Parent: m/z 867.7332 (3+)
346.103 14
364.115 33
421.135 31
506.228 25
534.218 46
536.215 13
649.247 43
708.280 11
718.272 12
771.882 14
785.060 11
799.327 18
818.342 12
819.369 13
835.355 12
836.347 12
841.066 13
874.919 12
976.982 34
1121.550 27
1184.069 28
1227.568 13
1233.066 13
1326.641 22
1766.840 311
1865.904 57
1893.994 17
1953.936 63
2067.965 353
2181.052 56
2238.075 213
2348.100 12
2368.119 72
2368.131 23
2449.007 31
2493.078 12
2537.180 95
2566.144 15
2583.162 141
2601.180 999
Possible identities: {"M(ox)SEGIDSVPEDVSGTKDDQISTFK": "90%"}
PTMs: oxidation on M1 | Theoretical neutral mass: 2600.1800 Da | Error: -0.8 ppm | Backbone bonds with an ion: 9 of 23 | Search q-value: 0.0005 | Protein: Fibrous sheath CABYR-binding protein (Fscb, A1EGX6) | Observed mass: 2600.178 Da | Residues whose order the peaks leave open: P9-V12, S13-K24
Fragment annotation: 1326.64: y12, 1766.84: y16, 1865.90: y17, 976.98: y18 2+, 2067.97: y19, 2181.05: y20, 2238.08: y21, 1184.07: y22 2+, 1227.57: y23 2+, 364.12: b3, 421.14: b4, 534.22: b5, 649.25: b6, 835.36: b8, 874.92: y16-H2O 2+, 346.10: b3-H2O, 718.27: b7-H2O, 506.23: a5, 2601.18: p

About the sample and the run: organism=Mus musculus. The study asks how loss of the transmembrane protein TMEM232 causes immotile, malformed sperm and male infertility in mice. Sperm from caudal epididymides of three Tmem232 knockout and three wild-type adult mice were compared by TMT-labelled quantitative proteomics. Recorded for this sample: material: sperm from caudal epididymis; time: 8 weeks old; multiplexed genotypes: Tmem232 knockout and wild type. Protease for the digest: trypsin. The peptides were measured on timsTOF Pro. Fragments with a clear isotope pattern were recalculated as singly charged ions.